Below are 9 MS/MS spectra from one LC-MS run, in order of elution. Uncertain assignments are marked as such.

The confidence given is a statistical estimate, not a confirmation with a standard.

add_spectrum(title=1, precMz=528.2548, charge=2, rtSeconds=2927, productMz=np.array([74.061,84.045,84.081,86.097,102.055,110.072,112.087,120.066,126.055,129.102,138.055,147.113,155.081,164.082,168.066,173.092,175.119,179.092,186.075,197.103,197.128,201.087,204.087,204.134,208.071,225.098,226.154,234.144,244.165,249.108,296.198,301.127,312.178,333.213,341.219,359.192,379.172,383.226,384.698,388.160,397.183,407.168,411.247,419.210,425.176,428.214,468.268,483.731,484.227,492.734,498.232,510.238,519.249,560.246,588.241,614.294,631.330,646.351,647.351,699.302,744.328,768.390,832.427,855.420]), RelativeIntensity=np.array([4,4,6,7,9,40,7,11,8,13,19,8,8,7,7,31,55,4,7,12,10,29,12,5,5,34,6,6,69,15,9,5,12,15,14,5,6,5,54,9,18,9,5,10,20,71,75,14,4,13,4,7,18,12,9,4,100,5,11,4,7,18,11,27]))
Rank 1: AESHYGVHR (confidence 99%)
Molecular formula: C45H66N16O14 | Error: +0.6 ppm | Matched intensity: 69% | Cleavages seen: 8 of 8
Interpreted peaks:
175.119  y1
312.178  y2
411.247  y3
468.268  y4
631.330  y5
768.390  y6
384.698  y6²⁺
855.420  y7
428.214  y7²⁺
492.734  y8²⁺
201.087  b2
425.176  b4
588.241  b5
744.328  b7
419.210  y7-H2O²⁺
483.731  y8-H2O²⁺
484.227  y8-NH3²⁺
407.168  b4-H2O
204.087  b4-H2O²⁺
173.092  a2
397.183  a4
560.246  a5
519.249  precursor-H2O²⁺
197.103  internal SH-CO
225.098  internal SH
301.127  internal HY
388.160  internal SHY
84.045  immonium E-H2O
102.055  immonium E
110.072  immonium H
112.087  immonium R-NH3

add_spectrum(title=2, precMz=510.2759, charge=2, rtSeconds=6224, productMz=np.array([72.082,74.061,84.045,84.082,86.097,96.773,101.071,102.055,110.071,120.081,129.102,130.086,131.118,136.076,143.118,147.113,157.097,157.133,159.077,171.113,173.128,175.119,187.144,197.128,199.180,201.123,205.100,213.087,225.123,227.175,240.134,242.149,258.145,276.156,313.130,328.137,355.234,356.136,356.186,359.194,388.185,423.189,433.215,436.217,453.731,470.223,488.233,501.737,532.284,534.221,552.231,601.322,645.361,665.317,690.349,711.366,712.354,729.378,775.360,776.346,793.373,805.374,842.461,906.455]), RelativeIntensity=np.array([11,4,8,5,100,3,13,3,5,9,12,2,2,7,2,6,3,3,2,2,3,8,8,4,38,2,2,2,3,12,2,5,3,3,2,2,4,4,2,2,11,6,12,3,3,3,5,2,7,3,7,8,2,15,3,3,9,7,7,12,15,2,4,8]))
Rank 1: ILQLEM[+15.9949]EK (confidence 99%)
Molecular formula: C44H78N10O15S | Error: +0.4 ppm | Matched intensity: 69% | Cleavages seen: 7 of 7
Interpreted peaks:
147.113  y1
276.156  y2
423.189  y3
552.231  y4
665.317  y5
793.373  y6
906.455  y7
453.731  y7²⁺
227.175  b2
355.234  b3
129.102  y1-H2O
130.086  y1-NH3
258.145  y2-H2O
359.194  y3-CH4SO
488.233  y4-CH4SO
534.221  y4-H2O
601.322  y5-CH4SO
729.378  y6-CH4SO
775.360  y6-H2O
776.346  y6-NH3
388.185  y6-H2O²⁺
842.461  y7-CH4SO
199.180  a2
242.149  internal LQ
84.045  immonium E-H2O
84.082  immonium K-NH3
86.097  immonium L/I
101.071  immonium Q
102.055  immonium E

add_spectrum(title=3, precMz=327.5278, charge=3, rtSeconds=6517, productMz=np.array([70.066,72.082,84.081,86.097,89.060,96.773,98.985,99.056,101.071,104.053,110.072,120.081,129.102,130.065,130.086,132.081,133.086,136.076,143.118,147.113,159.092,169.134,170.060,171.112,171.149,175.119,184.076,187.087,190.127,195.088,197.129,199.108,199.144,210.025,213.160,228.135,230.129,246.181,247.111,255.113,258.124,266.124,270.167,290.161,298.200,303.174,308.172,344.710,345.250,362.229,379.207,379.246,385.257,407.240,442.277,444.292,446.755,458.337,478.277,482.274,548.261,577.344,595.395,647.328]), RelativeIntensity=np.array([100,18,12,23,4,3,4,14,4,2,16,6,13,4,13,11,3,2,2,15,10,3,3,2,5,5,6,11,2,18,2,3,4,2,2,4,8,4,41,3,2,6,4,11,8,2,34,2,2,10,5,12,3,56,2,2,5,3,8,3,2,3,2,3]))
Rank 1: AWGAHLVVK (confidence 95%)
Molecular formula: C47H73N13O10 | Error: +1.3 ppm | Matched intensity: 29% | Cleavages seen: 6 of 8
Interpreted peaks:
147.113  y1
246.181  y2
345.250  y3
458.337  y4
595.395  y5
298.200  y5²⁺
362.229  y7²⁺
258.124  b2
129.102  y1-H2O
130.086  y1-NH3
446.755  y8-NH3²⁺
230.129  a2
266.124  internal GAH
379.207  internal GAHL
72.082  immonium V
84.081  immonium K-NH3
86.097  immonium L/I
110.072  immonium H
159.092  immonium W

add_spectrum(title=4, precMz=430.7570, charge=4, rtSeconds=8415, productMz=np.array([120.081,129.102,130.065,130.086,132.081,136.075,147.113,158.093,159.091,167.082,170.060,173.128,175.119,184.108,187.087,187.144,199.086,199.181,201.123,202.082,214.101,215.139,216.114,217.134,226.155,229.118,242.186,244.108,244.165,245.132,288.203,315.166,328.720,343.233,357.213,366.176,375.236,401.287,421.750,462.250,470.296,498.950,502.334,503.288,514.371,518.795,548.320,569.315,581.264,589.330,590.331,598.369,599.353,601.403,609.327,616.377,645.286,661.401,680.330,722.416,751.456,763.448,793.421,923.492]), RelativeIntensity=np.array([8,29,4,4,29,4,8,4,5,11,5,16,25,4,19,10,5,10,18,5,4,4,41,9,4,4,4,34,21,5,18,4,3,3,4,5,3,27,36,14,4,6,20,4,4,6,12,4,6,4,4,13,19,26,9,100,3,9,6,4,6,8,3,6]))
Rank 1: unknown

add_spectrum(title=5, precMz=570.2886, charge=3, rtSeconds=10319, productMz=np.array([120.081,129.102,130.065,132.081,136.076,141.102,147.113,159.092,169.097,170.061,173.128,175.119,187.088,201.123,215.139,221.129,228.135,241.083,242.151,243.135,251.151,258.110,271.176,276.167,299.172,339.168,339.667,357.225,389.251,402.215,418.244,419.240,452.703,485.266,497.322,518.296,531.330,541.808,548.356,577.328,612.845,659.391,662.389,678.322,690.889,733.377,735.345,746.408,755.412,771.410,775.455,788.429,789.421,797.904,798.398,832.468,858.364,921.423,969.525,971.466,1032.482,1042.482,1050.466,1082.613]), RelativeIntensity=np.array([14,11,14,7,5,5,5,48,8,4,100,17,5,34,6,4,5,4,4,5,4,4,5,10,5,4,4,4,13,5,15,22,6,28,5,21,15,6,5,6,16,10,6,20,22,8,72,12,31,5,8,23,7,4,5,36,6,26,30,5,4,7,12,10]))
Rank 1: unidentified

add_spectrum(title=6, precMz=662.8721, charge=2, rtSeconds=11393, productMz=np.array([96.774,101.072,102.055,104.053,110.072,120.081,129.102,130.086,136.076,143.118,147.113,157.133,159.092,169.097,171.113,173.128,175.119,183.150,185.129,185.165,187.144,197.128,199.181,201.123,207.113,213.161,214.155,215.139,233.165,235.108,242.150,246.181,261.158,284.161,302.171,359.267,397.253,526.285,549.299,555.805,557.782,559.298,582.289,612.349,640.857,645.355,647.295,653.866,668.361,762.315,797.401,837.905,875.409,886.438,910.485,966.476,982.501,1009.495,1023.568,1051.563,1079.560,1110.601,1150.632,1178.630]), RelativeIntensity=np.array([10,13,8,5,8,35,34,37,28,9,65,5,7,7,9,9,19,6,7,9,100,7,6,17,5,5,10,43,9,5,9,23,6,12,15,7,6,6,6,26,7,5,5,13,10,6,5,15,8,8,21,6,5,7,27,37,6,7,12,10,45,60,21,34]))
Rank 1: TLSLLEASELVK plus a sodium ion in place of a proton (+21.982 Da), site not determined (confidence 90%)
Interpreted peaks:
147.113  y1
246.181  y2
359.267  y3
797.401  y7
910.485  y8
1023.568  y9
1110.601  y10
555.805  y10²⁺
612.349  y11²⁺
215.139  b2
302.171  b3
966.476  b9
1079.560  b10
1178.630  b11
129.102  y1-H2O
130.086  y1-NH3
197.128  b2-H2O
284.161  b3-H2O
187.144  a2
1051.563  a10
1150.632  a11
653.866  precursor-H2O²⁺
173.128  internal LS-CO
185.165  internal LV-CO
201.123  internal LS
213.161  internal LV
102.055  immonium E

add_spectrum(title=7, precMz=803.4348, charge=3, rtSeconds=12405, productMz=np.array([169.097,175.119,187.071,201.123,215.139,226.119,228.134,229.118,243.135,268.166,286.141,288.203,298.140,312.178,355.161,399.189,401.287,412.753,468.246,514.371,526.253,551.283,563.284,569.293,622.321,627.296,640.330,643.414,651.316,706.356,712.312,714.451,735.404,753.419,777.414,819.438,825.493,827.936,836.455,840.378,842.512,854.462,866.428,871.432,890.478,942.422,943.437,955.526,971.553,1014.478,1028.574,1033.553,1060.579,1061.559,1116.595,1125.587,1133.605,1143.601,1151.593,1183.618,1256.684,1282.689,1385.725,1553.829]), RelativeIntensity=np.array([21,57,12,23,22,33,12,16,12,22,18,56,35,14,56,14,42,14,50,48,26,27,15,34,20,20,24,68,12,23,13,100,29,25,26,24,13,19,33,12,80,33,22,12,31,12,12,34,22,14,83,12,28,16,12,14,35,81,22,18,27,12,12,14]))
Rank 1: ATLPQEITPADLDAEKAELLLR isolated at M+1 (confidence 90%)
Molecular formula: C106H179N27O36 | Matched intensity: 40% | Cleavages seen: 9 of 21
Interpreted peaks:
175.119  y1
288.203  y2
401.287  y3
514.371  y4
643.414  y5
714.451  y6
640.330  b6
753.419  b7
854.462  b8
819.438  y15-NH3²⁺
268.166  b3-H2O
622.321  b6-H2O
735.404  b7-H2O
836.455  b8-H2O
355.161  internal PQE
468.246  internal LPQE
569.293  internal PQEIT

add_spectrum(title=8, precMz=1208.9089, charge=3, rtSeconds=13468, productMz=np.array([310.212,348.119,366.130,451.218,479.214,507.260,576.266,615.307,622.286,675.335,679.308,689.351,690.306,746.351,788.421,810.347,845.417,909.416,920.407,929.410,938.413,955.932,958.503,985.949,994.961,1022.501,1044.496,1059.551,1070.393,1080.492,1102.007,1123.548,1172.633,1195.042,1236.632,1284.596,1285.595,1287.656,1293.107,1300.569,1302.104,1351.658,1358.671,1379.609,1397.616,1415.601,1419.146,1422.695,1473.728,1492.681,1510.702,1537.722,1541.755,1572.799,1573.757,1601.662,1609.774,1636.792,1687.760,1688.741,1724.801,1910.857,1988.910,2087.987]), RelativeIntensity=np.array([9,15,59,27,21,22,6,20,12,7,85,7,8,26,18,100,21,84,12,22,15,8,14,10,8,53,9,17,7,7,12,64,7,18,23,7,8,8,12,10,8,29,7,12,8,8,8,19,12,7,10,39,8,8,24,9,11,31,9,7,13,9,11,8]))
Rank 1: YCDLPLVSTDHAGTDESAIVDSDLTLVMGDNMVK (confidence 50%)
Interpreted peaks:
1422.695  y13
1537.722  y14
1636.792  y15
938.413  b18²⁺
1988.910  b19
994.961  b19²⁺
2087.987  b20
1044.496  b20²⁺
1102.007  b21²⁺
929.410  b18-H2O²⁺
985.949  b19-H2O²⁺

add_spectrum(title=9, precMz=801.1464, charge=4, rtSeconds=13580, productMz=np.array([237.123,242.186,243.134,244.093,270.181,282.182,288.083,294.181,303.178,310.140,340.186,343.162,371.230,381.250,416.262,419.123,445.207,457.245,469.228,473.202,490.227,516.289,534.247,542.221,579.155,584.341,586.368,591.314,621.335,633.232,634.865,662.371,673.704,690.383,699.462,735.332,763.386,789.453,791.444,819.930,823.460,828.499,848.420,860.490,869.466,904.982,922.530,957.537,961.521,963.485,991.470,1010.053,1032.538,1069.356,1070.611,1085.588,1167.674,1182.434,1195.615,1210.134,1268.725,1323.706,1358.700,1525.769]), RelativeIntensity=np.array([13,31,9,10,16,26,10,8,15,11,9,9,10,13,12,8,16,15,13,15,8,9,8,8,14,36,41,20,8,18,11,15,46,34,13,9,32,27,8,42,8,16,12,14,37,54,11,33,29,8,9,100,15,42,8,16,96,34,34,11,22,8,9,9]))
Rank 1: EPTYC[+57.0215]MGDDIPLAVLSDKPHLLYDYFK isolated at M+1 (confidence 90%)
Molecular formula: C147H218N32O44S2 | Matched intensity: 46% | Cleavages seen: 13 of 26
Interpreted peaks:
294.181  y2
457.245  y3
735.332  y5
848.420  y6
1195.615  y9
1323.706  y10
1525.769  y12
763.386  y12²⁺
819.930  y13²⁺
869.466  y14²⁺
904.982  y15²⁺
1010.053  y17²⁺
673.704  y17³⁺
1210.134  y21²⁺
1069.356  b9
1182.434  b10
310.140  b3-H2O
473.202  b4-H2O
633.232  b5-H2O
282.182  internal PLA
288.083  internal GDD
371.230  internal AVLS
381.250  internal PLAV
419.123  internal MGDD

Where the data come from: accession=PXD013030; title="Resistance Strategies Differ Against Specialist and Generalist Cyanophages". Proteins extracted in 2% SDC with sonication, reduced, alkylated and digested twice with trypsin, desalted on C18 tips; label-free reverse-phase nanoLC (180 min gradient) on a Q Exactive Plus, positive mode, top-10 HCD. Conditions of this sample: organism: Synechococcus; treatment: cyanophage infection. Digestion was done with trypsin. The data were collected using HCD fragmentation.